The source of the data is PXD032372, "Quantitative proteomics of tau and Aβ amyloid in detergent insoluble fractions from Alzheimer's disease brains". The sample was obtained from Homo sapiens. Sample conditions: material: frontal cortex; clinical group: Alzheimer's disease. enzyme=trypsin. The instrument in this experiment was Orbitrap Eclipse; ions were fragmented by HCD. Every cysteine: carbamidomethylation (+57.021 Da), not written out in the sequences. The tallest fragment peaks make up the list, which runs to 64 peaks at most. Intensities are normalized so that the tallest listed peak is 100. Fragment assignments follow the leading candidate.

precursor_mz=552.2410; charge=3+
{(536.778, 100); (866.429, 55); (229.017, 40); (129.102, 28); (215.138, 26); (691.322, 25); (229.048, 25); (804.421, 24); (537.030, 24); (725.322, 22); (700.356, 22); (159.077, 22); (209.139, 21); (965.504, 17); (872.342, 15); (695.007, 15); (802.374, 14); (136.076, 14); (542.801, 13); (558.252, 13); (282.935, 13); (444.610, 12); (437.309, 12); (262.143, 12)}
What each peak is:
y6	725.322
y7	872.342
b5	558.252
a2	159.077
immonium Y	136.076
Peptide call: GEKNEPQM(ox)DSNYAR (60%)
Observed mass: 1653.701 Da